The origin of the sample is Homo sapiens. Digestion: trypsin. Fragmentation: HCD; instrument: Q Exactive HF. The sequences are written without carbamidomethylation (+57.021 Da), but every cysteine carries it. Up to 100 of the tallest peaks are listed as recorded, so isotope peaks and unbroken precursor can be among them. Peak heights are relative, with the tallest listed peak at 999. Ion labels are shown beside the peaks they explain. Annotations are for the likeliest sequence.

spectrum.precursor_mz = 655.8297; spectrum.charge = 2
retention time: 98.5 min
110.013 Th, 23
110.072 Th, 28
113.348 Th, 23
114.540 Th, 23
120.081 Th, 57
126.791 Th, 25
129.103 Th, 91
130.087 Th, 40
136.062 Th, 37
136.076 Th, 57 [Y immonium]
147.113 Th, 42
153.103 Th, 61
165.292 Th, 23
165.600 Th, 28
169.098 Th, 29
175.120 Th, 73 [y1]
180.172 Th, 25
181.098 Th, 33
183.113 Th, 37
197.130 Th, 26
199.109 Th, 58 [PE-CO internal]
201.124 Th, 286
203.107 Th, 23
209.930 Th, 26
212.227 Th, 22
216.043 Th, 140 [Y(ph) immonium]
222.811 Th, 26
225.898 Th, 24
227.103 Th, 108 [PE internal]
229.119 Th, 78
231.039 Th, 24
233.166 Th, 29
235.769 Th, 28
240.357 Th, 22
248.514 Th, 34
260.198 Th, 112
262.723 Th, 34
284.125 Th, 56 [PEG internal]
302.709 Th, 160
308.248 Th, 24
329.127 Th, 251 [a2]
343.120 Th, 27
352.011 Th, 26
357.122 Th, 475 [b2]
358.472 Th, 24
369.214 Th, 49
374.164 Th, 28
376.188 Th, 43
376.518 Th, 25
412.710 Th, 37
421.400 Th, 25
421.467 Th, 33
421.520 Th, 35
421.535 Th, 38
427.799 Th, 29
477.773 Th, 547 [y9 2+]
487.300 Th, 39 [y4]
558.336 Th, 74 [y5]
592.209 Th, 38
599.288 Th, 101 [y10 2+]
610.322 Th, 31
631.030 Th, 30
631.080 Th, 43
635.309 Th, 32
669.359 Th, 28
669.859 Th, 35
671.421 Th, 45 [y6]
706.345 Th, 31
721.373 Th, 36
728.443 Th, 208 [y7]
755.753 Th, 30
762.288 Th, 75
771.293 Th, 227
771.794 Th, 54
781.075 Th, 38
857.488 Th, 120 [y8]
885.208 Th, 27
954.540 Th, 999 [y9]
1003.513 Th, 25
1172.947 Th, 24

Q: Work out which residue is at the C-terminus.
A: That is arginine (R).

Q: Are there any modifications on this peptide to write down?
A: Yes, phosphorylation on Y2.

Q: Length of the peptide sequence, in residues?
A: Residue count: 11.

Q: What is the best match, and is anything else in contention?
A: LY[+79.9663]PEGLAQLAR
Reliability: 0.99

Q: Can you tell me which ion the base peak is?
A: Peak m/z 954.540 -> y9: the last 9 residues (PEGLAQLAR), charge 1+.